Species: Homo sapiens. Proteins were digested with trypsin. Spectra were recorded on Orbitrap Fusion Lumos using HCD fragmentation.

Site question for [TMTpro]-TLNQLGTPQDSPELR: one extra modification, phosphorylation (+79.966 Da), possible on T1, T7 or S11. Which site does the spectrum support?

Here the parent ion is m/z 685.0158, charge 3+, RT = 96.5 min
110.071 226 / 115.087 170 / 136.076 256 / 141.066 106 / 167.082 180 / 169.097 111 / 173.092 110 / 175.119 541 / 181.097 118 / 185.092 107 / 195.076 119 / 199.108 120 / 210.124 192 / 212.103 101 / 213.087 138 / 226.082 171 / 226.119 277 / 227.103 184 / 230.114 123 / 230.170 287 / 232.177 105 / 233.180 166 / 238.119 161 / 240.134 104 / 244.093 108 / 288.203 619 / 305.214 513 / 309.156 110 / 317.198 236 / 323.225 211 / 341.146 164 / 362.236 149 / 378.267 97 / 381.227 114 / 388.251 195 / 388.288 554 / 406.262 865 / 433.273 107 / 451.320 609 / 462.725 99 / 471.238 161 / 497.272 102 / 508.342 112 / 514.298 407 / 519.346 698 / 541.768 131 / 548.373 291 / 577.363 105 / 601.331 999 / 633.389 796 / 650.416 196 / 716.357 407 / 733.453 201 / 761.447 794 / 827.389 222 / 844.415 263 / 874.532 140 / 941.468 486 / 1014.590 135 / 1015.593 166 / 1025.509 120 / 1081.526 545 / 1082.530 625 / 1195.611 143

The modification must be on T7, not on S11, to fit y5 at 601.331, y6 at 716.357 and y8 at 941.468. b1 at 406.262, b3 at 633.389 and b4 at 761.447 can be matched with the modification on T7, but not with it on T1. Answer: T7 ([TMTpro]-TLNQLGT[Phospho]PQDSPELR).

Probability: 0.99
Fragment annotation: 167.082 (internal-SP-H2O), 175.119 (y1), 185.092 (internal-SP), 199.108 (internal-PE-CO), 226.119 (internal-PQ), 227.103 (internal-PE), 244.093 (internal-QD), 288.203 (y2), 305.214 (cleaved tag), 341.146 (internal-PQD), 378.267 (a1), 406.262 (b1), 462.725 (y8-NH3^2), 471.238 (y8^2), 497.272 (y4-NH3), 514.298 (y4), 519.346 (b2), 601.331 (y5), 633.389 (b3), 716.357 (y6), 733.453 (a4), 761.447 (b4), 827.389 (y7-NH3), 844.415 (y7), 874.532 (b5), 941.468 (y8), 1014.590 (b7-H3PO4), 1015.593 (b7-H3PO4 M+1), 1081.526 (y10-H3PO4), 1082.530 (y10-H3PO4 M+1)